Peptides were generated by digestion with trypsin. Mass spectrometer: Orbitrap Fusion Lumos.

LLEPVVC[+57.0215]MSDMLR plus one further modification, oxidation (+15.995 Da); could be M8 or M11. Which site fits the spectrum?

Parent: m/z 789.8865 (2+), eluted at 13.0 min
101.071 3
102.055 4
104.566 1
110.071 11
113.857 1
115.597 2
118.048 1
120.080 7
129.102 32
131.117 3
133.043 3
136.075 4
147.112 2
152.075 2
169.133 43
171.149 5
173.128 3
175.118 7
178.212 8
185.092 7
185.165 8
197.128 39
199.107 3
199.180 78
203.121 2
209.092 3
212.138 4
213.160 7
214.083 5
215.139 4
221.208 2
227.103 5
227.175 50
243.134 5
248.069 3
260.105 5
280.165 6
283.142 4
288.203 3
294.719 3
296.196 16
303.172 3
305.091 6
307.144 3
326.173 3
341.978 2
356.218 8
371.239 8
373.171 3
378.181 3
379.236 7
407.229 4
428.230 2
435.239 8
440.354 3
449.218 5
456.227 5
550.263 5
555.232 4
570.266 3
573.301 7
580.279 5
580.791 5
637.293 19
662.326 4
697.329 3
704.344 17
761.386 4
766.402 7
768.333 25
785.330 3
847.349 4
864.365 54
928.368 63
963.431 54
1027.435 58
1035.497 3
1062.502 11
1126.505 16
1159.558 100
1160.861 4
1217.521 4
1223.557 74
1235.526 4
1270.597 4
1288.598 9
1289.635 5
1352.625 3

Placement on M11 fits y3 at 435.239, y4 at 550.263 and y5 at 637.293; placement on M8 does not. Position of the modification: M11. Written out: LLEPVVC[+57.0215]MSDM[+15.9949]LR.

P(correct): 99%
Peak labels:
mz,ion
175.118,y1
288.203,y2
435.239,y3
550.263,y4
637.293,y5
768.333,y6
928.368,y7
1027.435,y8
1126.505,y9
1223.557,y10
227.175,b2
356.218,b3
371.239,y3-CH4SO
573.301,y5-CH4SO
864.365,y7-CH4SO
963.431,y8-CH4SO
1062.502,y9-CH4SO
1159.558,y10-CH4SO
1288.598,y11-CH4SO
199.180,a2
296.196,PVV internal
326.173,EPV internal
456.227,PVVC[+57.0215] internal
102.055,Imm-E
133.043,Imm-C(cam)